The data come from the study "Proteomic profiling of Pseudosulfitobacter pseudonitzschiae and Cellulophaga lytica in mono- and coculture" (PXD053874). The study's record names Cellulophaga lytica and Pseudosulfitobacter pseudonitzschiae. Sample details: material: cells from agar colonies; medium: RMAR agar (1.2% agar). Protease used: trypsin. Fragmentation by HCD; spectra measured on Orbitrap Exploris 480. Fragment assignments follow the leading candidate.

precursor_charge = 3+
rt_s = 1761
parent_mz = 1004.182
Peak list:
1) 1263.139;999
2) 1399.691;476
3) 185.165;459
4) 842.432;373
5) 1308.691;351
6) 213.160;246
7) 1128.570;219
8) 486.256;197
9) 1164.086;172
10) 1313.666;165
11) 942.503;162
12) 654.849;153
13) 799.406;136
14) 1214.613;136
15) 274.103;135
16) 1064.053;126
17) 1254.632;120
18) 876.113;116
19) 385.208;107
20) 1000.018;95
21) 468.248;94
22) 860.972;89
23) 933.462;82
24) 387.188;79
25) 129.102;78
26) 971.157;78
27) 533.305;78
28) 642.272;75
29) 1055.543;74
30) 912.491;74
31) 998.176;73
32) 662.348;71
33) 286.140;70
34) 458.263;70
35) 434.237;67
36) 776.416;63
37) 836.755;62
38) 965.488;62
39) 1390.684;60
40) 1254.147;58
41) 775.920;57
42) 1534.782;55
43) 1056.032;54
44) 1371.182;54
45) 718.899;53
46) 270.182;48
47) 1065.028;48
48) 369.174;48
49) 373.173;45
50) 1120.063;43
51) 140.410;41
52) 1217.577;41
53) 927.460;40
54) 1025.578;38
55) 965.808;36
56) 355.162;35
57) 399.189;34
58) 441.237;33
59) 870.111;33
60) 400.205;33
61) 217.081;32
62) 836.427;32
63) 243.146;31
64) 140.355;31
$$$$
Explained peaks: 1263.139 y23++, 1399.691 y26++, 185.165 a2, 1308.691 y12, 213.160 b2, 1128.570 y20++, 486.256 b5, 1164.086 y21++, 1313.666 y24++, 942.503 y17++, 654.849 y12++, 799.406 y7, 1214.613 y22++, 274.103 GDT internal, 1064.053 y19++, 1254.632 y23-NH3++, 385.208 b4, 1000.018 y18++, 468.248 b5-H2O, 860.972 y16++, 933.462 y26+++, 387.188 LGDT internal, 971.157 y27+++, 533.305 y5, 642.272 PTAEQD internal, 1055.543 y19-NH3++, 912.491 y8, 998.176 prec-H2O+++, 662.348 y6, 286.140 LGD internal, 458.263 a5, 434.237 y4, 776.416 y14++ M+1, 1390.684 y26-H2O++, 775.920 y14++, 1371.182 y25++, 718.899 y13++, 270.182 b3, 1120.063 y20-NH3++, 1025.578 y9, 399.189 PTAE internal, 400.205 y7++, 217.081 DT internal, 243.146 NK internal
Assignment: VLGDTPTAEQDYGLNKPGEIIHEVGTTR, 0.99
Backbone bonds with an ion: 21 of 27
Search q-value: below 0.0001
Stretches of unproven order: G13-L14, P17-E19, G25-R28